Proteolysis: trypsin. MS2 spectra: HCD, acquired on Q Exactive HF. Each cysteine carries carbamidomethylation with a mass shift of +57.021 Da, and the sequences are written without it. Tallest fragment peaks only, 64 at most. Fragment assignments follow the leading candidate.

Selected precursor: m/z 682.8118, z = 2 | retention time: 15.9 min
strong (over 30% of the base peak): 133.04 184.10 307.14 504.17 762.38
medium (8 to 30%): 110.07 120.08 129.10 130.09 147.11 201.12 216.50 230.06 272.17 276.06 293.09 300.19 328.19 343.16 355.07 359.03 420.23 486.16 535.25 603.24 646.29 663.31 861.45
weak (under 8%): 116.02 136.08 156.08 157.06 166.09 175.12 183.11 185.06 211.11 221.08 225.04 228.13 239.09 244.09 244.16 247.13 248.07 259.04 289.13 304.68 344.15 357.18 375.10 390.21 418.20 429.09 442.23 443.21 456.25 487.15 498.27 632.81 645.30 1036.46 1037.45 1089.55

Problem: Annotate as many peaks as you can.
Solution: y1-18 129.10, y1-17 130.09, a1 133.04, y1 147.11, VQ internal 228.13, QD internal 244.09, a2 248.07, b2 276.06, y2-18 289.13, K(succ)V-28 internal 300.19, y2 307.14, K(succ)V internal 328.19, VQD internal 343.16, DK(succ) internal 344.15, QDL internal 357.18, y3 420.23, VVQD internal 442.23, DK(succ)V internal 443.21, VQDL internal 456.25, b3-18 486.16, b3-17 487.15, b3 504.17, y4 535.25, b4 603.24, y5-18 645.30, y5-17 646.29, y5 663.31, y6 762.38, y7 861.45, y8 1089.55

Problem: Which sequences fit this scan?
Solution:
* CDK(succ)VVQDLCK (very high)